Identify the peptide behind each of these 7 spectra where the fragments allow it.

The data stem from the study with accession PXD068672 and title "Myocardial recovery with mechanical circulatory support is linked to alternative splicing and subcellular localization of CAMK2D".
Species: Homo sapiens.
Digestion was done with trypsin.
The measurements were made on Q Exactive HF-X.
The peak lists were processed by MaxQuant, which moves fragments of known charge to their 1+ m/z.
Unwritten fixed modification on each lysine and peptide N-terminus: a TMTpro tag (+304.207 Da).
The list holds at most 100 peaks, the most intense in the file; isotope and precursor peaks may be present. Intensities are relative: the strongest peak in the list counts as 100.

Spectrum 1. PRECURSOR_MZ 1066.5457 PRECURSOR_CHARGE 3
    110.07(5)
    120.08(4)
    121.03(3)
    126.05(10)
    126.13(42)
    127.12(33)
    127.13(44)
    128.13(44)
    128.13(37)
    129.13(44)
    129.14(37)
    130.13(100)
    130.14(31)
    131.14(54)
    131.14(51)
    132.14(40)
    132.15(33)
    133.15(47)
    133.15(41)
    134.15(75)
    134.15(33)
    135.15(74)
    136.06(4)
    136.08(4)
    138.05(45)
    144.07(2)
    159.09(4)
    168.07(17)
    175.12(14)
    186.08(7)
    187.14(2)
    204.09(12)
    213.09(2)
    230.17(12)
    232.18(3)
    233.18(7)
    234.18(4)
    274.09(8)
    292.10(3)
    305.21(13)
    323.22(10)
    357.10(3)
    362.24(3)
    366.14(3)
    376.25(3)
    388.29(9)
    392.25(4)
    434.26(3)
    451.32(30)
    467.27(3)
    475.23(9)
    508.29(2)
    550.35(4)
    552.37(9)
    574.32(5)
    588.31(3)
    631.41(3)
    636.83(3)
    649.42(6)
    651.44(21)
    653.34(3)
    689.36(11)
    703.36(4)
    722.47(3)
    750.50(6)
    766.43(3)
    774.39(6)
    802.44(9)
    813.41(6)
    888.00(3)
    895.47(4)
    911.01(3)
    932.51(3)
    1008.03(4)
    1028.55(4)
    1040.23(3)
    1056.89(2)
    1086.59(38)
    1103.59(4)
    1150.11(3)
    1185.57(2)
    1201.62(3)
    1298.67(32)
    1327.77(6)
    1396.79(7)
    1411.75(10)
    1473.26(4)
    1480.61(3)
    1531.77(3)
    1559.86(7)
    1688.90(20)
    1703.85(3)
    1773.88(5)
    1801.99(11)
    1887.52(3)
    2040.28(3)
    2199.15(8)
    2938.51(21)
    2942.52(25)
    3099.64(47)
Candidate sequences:
  SSSSLEKS[Phospho]YELPDGQVITIGNER: secure, 99%
Intensity explained: 71%
Residues whose order the peaks leave open: Y9-E10, G14-V16, G20-E22
Assigned peaks: 126.13 = reporter ion, 127.12 = reporter ion, 127.13 = reporter ion, 128.13 = reporter ion, 128.13 = reporter ion, 129.13 = reporter ion, 129.14 = reporter ion, 130.13 = reporter ion, 130.14 = reporter ion, 131.14 = reporter ion, 131.14 = reporter ion, 132.14 = reporter ion, 132.15 = reporter ion, 133.15 = reporter ion, 133.15 = reporter ion, 134.15 = reporter ion, 134.15 = reporter ion, 135.15 = reporter ion, 136.08 = immonium Y, 175.12 = y1+, 305.21 = cleaved tag, 392.25 = b1+, 475.23 = y4+, 588.31 = y5+, 653.34 = b4+, 689.36 = y6+, 766.43 = b5+, 802.44 = y7+, 895.47 = b6+, 1086.59 = y10+, 1201.62 = y11+, 1298.67 = y12+, 1327.77 = b7+, 1396.79 = b8-H3PO4+, 1411.75 = y13+, 1559.86 = b9-H3PO4+, 1688.90 = b10-H3PO4+, 1703.85 = y15+, 1801.99 = b11-H3PO4+, 2199.15 = b15-H3PO4+

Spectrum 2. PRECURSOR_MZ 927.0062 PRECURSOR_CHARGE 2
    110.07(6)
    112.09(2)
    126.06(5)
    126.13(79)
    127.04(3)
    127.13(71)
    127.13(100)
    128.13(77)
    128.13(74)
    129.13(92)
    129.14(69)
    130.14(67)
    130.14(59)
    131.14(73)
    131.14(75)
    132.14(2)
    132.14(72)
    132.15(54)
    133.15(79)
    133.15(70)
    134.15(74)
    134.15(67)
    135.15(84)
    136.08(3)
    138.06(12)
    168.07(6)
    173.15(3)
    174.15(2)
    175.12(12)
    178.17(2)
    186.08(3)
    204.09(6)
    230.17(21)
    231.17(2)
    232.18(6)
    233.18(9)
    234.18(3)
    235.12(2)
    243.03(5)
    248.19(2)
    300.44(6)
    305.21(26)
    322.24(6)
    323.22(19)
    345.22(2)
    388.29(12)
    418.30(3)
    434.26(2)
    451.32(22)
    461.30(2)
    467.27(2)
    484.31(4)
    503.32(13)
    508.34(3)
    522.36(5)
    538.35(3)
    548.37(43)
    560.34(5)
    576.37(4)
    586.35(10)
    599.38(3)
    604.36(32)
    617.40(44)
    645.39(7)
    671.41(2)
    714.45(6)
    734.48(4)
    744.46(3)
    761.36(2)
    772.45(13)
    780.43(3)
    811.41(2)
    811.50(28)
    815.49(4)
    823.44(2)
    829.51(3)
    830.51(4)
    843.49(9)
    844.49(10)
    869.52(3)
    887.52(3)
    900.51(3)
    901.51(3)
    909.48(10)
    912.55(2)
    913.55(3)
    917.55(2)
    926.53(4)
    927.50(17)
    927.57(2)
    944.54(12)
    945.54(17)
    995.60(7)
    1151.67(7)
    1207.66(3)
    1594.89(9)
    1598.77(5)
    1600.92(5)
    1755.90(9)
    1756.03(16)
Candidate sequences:
  PTTPAATPPS[Phospho]PK: secure, 99%
Intensity explained: 83%
Protein's organism: Homo sapiens
Residues whose order the peaks leave open: P1-T2, P4-A5, P8-S10
Assigned peaks: 126.13 = reporter ion, 127.13 = reporter ion, 127.13 = reporter ion, 128.13 = reporter ion, 128.13 = reporter ion, 129.13 = reporter ion, 129.14 = reporter ion, 130.14 = reporter ion, 130.14 = reporter ion, 131.14 = reporter ion, 131.14 = reporter ion, 132.14 = reporter ion, 132.14 = reporter ion, 132.15 = reporter ion, 133.15 = reporter ion, 133.15 = reporter ion, 134.15 = reporter ion, 134.15 = reporter ion, 135.15 = reporter ion, 305.21 = cleaved tag, 451.32 = y1+, 503.32 = b2+, 548.37 = y2+, 576.37 = a3+, 586.35 = b3-H2O+, 604.36 = b3+, 617.40 = y3-H3PO4+, 714.45 = y4-H3PO4+, 744.46 = a5+, 772.45 = b5+, 811.50 = y5-H3PO4+, 815.49 = a6+, 843.49 = b6+, 844.49 = b6+ iso1, 909.48 = y5+, 912.55 = y6-H3PO4+, 944.54 = b7+, 1151.67 = y9-H3PO4+, 1207.66 = b10-H3PO4+

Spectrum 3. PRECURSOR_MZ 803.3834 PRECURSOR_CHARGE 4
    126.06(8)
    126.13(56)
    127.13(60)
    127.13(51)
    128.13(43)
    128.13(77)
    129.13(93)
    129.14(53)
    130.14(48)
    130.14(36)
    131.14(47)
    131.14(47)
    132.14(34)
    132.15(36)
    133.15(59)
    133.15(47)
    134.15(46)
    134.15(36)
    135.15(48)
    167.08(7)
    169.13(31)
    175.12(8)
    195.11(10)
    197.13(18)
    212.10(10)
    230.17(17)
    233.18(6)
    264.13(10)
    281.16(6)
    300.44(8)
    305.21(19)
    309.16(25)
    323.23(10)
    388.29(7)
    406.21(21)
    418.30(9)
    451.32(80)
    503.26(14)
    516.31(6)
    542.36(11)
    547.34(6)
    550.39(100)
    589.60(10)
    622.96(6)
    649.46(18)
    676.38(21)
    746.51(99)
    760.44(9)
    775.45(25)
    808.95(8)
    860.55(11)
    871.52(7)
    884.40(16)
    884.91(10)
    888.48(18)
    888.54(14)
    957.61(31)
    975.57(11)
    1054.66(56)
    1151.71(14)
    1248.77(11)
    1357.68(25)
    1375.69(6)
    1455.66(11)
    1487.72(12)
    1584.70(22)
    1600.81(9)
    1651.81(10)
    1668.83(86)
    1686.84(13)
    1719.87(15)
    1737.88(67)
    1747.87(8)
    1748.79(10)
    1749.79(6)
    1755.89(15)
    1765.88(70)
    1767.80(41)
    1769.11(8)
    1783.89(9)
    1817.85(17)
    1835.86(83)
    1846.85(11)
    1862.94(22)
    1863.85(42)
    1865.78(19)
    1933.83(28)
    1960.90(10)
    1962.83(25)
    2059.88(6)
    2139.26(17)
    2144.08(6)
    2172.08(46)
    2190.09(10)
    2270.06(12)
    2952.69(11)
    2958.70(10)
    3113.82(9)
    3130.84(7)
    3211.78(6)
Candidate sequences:
  AGT[Phospho]RTDS[Phospho]REDEIS[Phospho]PPPPNPVVK: favoured, 75%
  AGTRT[Phospho]DS[Phospho]REDEIS[Phospho]PPPPNPVVK: outside chance, 20%
Protein's organism: Homo sapiens
Assigned peaks for the leading candidate: 126.13 = reporter ion, 127.13 = reporter ion, 127.13 = reporter ion, 128.13 = reporter ion, 128.13 = reporter ion, 129.13 = reporter ion, 129.14 = reporter ion, 130.14 = reporter ion, 130.14 = reporter ion, 131.14 = reporter ion, 131.14 = reporter ion, 132.14 = reporter ion, 132.15 = reporter ion, 133.15 = reporter ion, 133.15 = reporter ion, 134.15 = reporter ion, 134.15 = reporter ion, 135.15 = reporter ion, 305.21 = cleaved tag, 309.16 = internal PPN, 406.21 = internal PPPN, 451.32 = y1+, 503.26 = internal PPPPN, 516.31 = b3-H3PO4+, 550.39 = y2+, 649.46 = y3+, 746.51 = y4+, 860.55 = y5+, 888.48 = b6-H3PO4+, 957.61 = y6+, 1054.66 = y7+, 1151.71 = y8+, 1248.77 = y9+, 1455.66 = b10-H3PO4+, 1584.70 = b11-H3PO4+, 1755.89 = y13-NH3+

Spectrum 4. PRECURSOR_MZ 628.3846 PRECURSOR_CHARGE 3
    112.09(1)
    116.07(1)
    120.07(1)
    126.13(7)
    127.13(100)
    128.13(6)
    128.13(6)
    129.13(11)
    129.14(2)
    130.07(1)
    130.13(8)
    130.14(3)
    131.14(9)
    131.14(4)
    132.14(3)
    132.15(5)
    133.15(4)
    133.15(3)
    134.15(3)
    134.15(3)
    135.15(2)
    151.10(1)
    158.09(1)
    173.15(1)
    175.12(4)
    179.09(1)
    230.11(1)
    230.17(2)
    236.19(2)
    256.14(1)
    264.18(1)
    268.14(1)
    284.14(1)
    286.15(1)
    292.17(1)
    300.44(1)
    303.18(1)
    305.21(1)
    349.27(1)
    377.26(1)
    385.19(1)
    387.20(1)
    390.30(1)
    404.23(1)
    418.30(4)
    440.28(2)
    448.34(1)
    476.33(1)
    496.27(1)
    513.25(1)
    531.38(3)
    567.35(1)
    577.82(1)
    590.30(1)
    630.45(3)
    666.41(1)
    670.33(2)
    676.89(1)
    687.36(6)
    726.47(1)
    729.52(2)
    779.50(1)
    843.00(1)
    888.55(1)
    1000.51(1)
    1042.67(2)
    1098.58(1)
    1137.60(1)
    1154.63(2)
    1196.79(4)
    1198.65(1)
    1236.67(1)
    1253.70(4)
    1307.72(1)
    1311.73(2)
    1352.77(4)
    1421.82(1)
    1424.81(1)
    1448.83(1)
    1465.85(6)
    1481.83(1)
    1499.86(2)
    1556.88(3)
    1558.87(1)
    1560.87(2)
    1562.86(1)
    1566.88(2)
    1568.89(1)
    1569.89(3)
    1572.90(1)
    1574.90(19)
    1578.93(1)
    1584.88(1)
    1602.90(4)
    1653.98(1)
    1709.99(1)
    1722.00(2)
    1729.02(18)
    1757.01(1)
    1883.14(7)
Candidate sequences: none found

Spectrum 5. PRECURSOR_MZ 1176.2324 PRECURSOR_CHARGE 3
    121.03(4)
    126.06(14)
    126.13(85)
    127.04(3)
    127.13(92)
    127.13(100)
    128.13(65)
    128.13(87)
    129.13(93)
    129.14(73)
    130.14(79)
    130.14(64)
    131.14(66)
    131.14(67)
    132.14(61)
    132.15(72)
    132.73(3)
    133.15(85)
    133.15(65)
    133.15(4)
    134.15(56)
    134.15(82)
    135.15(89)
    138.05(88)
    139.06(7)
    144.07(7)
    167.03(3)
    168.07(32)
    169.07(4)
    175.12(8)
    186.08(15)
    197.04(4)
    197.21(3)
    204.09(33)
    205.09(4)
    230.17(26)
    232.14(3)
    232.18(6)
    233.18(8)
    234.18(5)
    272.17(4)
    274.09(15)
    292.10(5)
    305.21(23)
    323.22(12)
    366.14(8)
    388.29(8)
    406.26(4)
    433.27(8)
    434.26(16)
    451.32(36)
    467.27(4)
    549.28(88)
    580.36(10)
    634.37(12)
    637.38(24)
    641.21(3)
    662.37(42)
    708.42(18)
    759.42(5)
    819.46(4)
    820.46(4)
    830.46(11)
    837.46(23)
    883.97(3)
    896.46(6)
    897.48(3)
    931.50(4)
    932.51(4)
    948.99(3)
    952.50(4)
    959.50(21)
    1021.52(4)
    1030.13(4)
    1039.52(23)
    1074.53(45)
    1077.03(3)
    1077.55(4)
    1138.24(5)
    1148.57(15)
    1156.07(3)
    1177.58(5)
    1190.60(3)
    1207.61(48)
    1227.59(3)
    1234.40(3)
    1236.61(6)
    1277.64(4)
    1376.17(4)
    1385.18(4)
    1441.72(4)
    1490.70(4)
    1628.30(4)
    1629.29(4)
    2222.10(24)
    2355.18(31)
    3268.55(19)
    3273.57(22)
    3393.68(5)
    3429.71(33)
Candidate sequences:
  EDLPAEN[Deamidated]GET[Phospho]KTEESPASDEAGEK: probable, 90%
Intensity explained: 78%
Protein's organism: Homo sapiens
Residues whose order the peaks leave open: G8-S15, P16-A17
Assigned peaks: 126.13 = reporter ion, 127.13 = reporter ion, 127.13 = reporter ion, 128.13 = reporter ion, 128.13 = reporter ion, 129.13 = reporter ion, 129.14 = reporter ion, 130.14 = reporter ion, 130.14 = reporter ion, 131.14 = reporter ion, 131.14 = reporter ion, 132.14 = reporter ion, 132.15 = reporter ion, 133.15 = reporter ion, 133.15 = reporter ion, 133.15 = reporter ion, 134.15 = reporter ion, 134.15 = reporter ion, 135.15 = reporter ion, 305.21 = cleaved tag, 406.26 = a1+, 434.26 = b1+, 451.32 = y1+, 549.28 = b2+, 580.36 = y2+, 634.37 = a3+, 637.38 = y3+, 662.37 = b3+, 708.42 = y4+, 759.42 = b4+, 819.46 = y5-H2O+, 820.46 = y5-H2O+ iso1, 830.46 = b5+, 837.46 = y5+, 931.50 = a6+, 932.51 = a6+ iso1, 952.50 = y6+, 959.50 = b6+, 1021.52 = y7-H2O+, 1039.52 = y7+, 1074.53 = b7+, 1207.61 = y9+, 2222.10 = b15-H3PO4+, 2355.18 = y17-H3PO4+

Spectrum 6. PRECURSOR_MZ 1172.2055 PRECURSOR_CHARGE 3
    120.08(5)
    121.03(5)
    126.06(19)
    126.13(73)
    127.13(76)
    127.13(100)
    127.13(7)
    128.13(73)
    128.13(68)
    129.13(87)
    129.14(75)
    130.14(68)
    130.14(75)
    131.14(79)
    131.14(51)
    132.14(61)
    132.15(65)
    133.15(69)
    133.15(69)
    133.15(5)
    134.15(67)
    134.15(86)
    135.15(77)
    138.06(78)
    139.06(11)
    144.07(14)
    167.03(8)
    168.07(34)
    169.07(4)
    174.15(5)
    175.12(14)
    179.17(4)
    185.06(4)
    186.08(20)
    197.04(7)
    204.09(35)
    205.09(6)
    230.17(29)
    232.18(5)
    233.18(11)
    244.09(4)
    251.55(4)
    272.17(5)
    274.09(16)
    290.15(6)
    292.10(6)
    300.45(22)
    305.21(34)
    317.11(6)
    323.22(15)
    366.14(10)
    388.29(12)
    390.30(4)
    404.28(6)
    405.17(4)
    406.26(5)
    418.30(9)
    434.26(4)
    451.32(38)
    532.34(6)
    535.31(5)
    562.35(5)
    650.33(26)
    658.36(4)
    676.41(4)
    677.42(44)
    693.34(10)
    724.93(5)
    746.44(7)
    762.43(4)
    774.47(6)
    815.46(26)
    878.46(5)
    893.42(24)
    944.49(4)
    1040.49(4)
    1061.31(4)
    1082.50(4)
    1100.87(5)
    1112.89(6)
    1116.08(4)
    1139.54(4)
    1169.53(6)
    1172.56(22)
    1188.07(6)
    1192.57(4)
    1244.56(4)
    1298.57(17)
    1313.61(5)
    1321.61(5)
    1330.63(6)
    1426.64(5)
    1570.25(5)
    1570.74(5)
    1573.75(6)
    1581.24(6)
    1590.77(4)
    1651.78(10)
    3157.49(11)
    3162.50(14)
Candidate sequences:
  TEDGGEFEEGAS[Phospho]ENNAKESS[Phospho]PEK selected as M+1: favoured, 65%
  TEDGGEFEEGASENNAKES[Phospho]S[Phospho]PEK selected as M+1: outside chance, 30%
Protein's organism: Homo sapiens
Assigned peaks for the leading candidate: 120.08 = immonium F, 126.13 = reporter ion, 127.13 = reporter ion, 127.13 = reporter ion, 127.13 = reporter ion, 128.13 = reporter ion, 128.13 = reporter ion, 129.13 = reporter ion, 129.14 = reporter ion, 130.14 = reporter ion, 130.14 = reporter ion, 131.14 = reporter ion, 131.14 = reporter ion, 132.14 = reporter ion, 132.15 = reporter ion, 133.15 = reporter ion, 133.15 = reporter ion, 133.15 = reporter ion, 134.15 = reporter ion, 134.15 = reporter ion, 135.15 = reporter ion, 244.09 = internal GGE, 305.21 = cleaved tag, 406.26 = b1+, 451.32 = y1+, 535.31 = b2+, 562.35 = y2-H2O+, 650.33 = b3+, 677.42 = y3+, 746.44 = y4-H3PO4+, 893.42 = b6+, 1040.49 = b7+, 1169.53 = b8+, 1298.57 = b9+, 1426.64 = b11+

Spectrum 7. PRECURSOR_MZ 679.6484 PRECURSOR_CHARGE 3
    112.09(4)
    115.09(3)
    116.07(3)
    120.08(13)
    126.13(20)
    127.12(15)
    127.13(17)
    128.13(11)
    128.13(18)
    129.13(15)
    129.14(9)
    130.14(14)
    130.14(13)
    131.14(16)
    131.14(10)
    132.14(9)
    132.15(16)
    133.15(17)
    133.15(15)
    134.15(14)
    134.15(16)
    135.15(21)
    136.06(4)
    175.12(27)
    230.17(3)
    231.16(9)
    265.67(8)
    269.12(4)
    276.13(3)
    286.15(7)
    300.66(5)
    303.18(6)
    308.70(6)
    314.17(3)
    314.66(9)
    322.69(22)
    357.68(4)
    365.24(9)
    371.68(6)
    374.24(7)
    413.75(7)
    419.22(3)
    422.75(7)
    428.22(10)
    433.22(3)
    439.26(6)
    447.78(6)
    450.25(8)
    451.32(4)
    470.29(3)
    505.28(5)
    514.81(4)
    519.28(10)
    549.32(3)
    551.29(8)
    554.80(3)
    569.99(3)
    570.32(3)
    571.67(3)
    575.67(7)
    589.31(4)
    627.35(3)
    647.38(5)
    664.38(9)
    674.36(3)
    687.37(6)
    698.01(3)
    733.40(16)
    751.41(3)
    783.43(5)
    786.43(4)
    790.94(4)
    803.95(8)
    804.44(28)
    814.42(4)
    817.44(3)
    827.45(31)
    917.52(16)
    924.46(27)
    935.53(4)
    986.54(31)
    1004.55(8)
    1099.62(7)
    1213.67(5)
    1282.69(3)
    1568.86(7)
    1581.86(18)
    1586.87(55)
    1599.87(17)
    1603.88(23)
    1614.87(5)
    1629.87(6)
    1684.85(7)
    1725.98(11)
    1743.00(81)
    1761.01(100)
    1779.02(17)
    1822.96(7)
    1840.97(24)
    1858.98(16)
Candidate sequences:
  RS[Phospho]NLS[Phospho]LAS[Phospho]LTFQR: secure, 99%
Intensity explained: 44%
Protein's organism: Homo sapiens
Residues whose order the peaks leave open: S5-S8
Assigned peaks: 112.09 = immonium R-NH3, 120.08 = immonium F, 126.13 = reporter ion, 127.12 = reporter ion, 127.13 = reporter ion, 128.13 = reporter ion, 128.13 = reporter ion, 129.13 = reporter ion, 129.14 = reporter ion, 130.14 = reporter ion, 130.14 = reporter ion, 131.14 = reporter ion, 131.14 = reporter ion, 132.14 = reporter ion, 132.15 = reporter ion, 133.15 = reporter ion, 133.15 = reporter ion, 134.15 = reporter ion, 134.15 = reporter ion, 135.15 = reporter ion, 175.12 = y1+, 231.16 = b1++, 265.67 = b2-H3PO4++, 286.15 = y2-NH3+, 303.18 = y2+, 314.66 = b2++, 322.69 = b3-H3PO4++, 371.68 = b3++, 419.22 = b4-H2O++, 428.22 = b4++, 433.22 = y3-NH3+, 450.25 = y3+, 519.28 = b6-H3PO4++, 551.29 = y4+, 554.80 = b7-H3PO4++, 664.38 = y5+, 733.40 = y6-H3PO4+, 804.44 = y7-H3PO4+, 917.52 = y8-H3PO4+, 924.46 = b5-H3PO4+